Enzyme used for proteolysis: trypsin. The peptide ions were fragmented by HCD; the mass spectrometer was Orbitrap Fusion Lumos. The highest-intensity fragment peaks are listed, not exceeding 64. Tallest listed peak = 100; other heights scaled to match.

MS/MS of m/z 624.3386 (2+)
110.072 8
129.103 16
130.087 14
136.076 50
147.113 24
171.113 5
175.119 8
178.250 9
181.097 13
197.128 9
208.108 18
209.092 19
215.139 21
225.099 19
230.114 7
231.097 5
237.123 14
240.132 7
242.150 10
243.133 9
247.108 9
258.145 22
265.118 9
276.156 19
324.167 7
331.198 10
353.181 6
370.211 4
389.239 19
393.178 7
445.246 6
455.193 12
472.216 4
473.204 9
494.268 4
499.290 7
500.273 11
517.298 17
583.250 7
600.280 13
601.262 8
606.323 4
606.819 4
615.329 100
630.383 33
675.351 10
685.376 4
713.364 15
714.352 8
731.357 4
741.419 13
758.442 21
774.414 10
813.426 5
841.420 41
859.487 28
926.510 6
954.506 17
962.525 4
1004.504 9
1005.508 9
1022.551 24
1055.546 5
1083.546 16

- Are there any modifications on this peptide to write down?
  No modifications to list.

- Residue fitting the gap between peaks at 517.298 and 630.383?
  The gap is 113.085, which matches leucine or isoleucine (L/I), residue mass 113.084.

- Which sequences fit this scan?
  QPYTQLQIEK (firm)

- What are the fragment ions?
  {"y1-H2O": 129.103, "y1-NH3": 130.087, "immonium Y": 136.076, "y1": 147.113, "b2-H2O": 208.108, "b2-NH3": 209.092, "internal-TQ": 230.114, "internal-YT-CO": 237.123, "internal-QL": 242.150, "internal-YT-H2O": 247.108, "y2-H2O": 258.145, "internal-YT": 265.118, "y2": 276.156, "internal-QLQ": 370.211, "y3": 389.239, "internal-YTQ": 393.178, "b4-H2O": 472.216, "b4-NH3": 473.204, "y4-H2O": 499.290, "y4-NH3": 500.273, "y4": 517.298, "b5-H2O": 600.280, "b5-NH3": 601.262, "precursor-H2O++": 615.329, "y5": 630.383, "b6-H2O": 713.364, "b6-NH3": 714.352, "y6-NH3": 741.419, "y6": 758.442, "b7-H2O": 841.420, "y7": 859.487, "b8-H2O": 954.506, "y8": 1022.551, "b9-H2O": 1083.546}
Likely co-fragmented peptide: EITEVMVNPSK (2+), giving b2 243.133, y3 331.198, y6 675.351, y7 774.414, y9 1004.504